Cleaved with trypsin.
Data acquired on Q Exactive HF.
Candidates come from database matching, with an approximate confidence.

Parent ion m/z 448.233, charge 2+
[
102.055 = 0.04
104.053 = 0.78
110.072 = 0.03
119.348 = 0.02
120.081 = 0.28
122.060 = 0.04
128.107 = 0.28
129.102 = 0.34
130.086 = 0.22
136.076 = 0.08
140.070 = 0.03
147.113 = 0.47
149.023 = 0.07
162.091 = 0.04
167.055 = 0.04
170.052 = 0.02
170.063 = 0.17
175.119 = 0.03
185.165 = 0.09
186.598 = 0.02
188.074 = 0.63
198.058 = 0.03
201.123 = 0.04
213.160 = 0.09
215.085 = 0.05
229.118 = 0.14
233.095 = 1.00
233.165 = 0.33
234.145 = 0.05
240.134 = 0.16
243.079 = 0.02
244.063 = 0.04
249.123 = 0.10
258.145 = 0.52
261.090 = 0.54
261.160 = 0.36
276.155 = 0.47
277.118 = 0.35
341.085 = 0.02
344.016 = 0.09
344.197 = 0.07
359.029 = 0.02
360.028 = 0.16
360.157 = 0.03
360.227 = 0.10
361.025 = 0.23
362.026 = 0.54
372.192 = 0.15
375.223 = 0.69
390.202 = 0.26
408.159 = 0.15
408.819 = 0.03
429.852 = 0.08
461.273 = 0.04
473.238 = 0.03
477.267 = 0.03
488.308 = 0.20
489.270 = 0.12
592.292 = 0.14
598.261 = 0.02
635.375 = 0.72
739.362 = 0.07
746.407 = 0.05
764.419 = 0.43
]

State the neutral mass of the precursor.
In daltons, 894.451, from (m/z − 1.00728) × 2.

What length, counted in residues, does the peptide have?
The peptide has 7 residues.

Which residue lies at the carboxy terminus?
K = lysine.

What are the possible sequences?
MEFIVEK, very strong

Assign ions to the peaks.
102.055 = imm. E; 104.053 = imm. M; 120.081 = imm. F; 129.102 = y1-H2O; 130.086 = y1-NH3; 147.113 = y1; 185.165 = internal IV-CO; 201.123 = internal VE-CO; 213.160 = internal IV; 229.118 = internal VE; 233.095 = a2; 233.165 = internal FI-CO; 243.079 = b2-H2O; 249.123 = internal EF-CO; 258.145 = y2-H2O; 261.090 = b2; 261.160 = internal FI; 276.155 = y2; 277.118 = internal EF; 360.227 = internal FIV; 372.192 = internal EFI-H2O; 375.223 = y3; 390.202 = internal EFI; 408.159 = b3; 488.308 = y4; 489.270 = internal EFIV; 635.375 = y5; 746.407 = y6-H2O; 764.419 = y6